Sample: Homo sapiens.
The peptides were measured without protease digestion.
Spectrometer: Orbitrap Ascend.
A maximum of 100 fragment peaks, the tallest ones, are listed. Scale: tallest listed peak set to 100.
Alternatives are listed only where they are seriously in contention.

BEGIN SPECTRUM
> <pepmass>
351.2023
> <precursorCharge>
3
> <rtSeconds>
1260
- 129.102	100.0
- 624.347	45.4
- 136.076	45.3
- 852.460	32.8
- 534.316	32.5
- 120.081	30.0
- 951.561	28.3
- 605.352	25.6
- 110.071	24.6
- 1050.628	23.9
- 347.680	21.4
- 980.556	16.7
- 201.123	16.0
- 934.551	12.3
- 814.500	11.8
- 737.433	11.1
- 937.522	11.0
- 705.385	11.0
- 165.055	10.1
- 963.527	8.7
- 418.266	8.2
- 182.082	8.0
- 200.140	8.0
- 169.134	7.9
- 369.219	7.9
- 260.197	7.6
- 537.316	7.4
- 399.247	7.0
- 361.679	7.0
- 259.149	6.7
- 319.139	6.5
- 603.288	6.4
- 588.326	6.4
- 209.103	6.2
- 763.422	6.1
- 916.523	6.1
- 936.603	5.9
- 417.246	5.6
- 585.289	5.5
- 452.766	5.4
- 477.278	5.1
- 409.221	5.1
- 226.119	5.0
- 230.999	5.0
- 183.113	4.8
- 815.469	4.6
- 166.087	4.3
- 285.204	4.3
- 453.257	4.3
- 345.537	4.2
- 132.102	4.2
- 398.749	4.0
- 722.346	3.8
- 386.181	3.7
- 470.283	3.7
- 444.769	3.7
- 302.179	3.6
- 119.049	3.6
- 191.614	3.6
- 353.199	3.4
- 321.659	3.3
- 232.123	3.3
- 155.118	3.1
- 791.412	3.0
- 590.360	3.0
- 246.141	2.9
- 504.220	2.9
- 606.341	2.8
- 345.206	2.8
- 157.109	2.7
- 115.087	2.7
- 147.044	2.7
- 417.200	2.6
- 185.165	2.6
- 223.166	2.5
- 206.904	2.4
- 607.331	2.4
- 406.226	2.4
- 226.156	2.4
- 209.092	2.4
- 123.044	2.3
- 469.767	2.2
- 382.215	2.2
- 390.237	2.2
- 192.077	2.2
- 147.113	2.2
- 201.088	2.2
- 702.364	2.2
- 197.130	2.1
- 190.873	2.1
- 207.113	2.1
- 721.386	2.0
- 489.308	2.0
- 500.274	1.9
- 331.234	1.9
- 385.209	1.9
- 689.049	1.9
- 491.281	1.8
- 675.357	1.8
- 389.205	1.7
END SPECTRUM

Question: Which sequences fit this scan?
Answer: AKDLSKRSF
ID confidence: 99%
Could also be: -

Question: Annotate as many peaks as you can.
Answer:
m/z 624.347: y5
m/z 852.460: y7
m/z 120.081: imm(F)
m/z 980.556: y8
m/z 737.433: y6
m/z 963.527: y8-17
m/z 200.140: b2
m/z 369.219: y6^2
m/z 537.316: y4
m/z 409.221: y3
m/z 183.113: b2-17
m/z 166.087: y1
m/z 606.341: y5-18

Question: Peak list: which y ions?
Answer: y1, y3, y4, y5, y6, y7 and y8.

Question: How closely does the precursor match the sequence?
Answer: Referenced to the computed m/z of 351.2013, the error is +2.7 ppm.

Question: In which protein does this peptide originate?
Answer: Protein PRRC2A (PRRC2A, P48634), residues 1377 to 1385.

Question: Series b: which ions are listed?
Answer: b2.